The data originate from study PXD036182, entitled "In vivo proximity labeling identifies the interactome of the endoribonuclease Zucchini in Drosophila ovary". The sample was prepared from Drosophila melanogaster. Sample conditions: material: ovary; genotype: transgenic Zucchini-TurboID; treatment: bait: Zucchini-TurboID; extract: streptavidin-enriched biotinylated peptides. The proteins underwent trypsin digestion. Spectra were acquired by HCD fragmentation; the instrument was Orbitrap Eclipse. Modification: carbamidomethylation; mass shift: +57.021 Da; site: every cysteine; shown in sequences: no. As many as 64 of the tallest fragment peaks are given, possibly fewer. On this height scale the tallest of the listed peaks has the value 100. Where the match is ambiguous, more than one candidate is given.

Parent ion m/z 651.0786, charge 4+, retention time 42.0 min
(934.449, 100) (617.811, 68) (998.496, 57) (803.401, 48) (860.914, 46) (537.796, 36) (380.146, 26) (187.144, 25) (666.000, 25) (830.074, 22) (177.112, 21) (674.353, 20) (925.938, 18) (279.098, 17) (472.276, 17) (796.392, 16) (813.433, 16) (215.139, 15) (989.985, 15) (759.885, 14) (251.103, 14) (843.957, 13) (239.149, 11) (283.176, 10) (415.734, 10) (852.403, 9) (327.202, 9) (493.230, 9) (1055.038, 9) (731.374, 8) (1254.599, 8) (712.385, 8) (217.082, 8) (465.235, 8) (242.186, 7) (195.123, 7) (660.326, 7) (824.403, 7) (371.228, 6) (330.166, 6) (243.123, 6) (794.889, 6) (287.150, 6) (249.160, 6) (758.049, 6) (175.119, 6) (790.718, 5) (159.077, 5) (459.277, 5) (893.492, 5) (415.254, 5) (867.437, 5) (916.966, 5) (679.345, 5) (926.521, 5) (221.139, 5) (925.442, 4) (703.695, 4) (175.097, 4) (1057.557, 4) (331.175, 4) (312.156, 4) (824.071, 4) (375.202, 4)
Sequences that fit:
#1 ITDYIKFDSGNLCMITGGRNLGR (0.99)
Modified residues: only the fixed ones | Chemical formula: C111H181N33O35S2 | Theoretical neutral mass: 2600.2839 Da | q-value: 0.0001 | Residues whose order the peaks leave open: T16-L21
Marked peaks:
159.077: int TG
175.119: y1
187.144: a2
215.139: b2
217.082: int TD
242.186: int IK
251.103: int DY-CO
279.098: int DY
312.156: b3-H2O
330.166: b3
380.146: int TDY
415.734: y8 2+
465.235: a4
472.276: y9 2+
493.230: b4
537.796: y10 2+
617.811: y11 2+
666.000: y18 3+
674.353: y12 2+
703.695: y19 3+
712.385: y7-NH3
731.374: y13 2+
758.049: y20 3+
759.885: y14 2+
790.718: b21 3+
794.889: y15-NH3 2+
796.392: y21 3+
803.401: y15 2+
813.433: y8-NH3
830.074: y22 3+
852.403: y16-NH3 2+
860.914: y16 2+
925.442: y17-H2O 2+
925.938: y17-NH3 2+
926.521: y9-NH3
934.449: y17 2+
989.985: y18-NH3 2+
998.496: y18 2+
1055.038: y19 2+
1057.557: y10-NH3
1254.599: b11